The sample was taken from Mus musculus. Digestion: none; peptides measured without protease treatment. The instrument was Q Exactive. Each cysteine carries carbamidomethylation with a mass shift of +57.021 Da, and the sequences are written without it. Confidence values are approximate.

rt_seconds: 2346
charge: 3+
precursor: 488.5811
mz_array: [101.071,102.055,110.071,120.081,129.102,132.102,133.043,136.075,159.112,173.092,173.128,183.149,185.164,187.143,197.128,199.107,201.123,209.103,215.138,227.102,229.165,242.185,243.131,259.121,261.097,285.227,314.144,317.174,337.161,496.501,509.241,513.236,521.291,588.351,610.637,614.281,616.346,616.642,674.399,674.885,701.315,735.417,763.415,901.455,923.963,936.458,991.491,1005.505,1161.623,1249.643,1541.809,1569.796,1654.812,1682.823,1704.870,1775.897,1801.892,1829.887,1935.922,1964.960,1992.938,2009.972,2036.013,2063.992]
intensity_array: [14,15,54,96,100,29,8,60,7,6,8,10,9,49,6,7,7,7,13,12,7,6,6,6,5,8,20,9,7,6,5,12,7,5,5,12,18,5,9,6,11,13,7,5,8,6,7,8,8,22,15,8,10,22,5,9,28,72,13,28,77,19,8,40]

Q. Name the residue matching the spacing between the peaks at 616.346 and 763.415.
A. The difference is 147.069, which corresponds to phenylalanine (F), residue mass 147.068.

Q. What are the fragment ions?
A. y3 +HAS at 314.14 | y5 +AQ at 513.24 | y6 +T at 614.28 | y7 +S at 701.32 | b2 +TL at 215.14 | b5 +KLC at 616.35 | b6 +F at 763.42 | b2-H2O at 197.13 | b9-NH3 at 1005.51 | a2 at 187.14 | a5 at 588.35 | a6 at 735.42 | int(AQH) at 337.16 | Imm-Q at 101.07 | Imm-H at 110.07 | Imm-F at 120.08 | Imm-C(cam) at 133.04

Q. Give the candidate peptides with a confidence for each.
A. TLKLCFSTAQHAS
How sure: almost certain, 99%
Not ruled out: nothing close

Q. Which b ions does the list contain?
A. b2, b5 and b6.

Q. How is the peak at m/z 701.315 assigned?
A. The ion at m/z 701.315 is y7, corresponding to the last 7 residues (STAQHAS), charge 1+.

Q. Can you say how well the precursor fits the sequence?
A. The theoretical value, m/z 488.5819, yields a relative error of -1.6 ppm.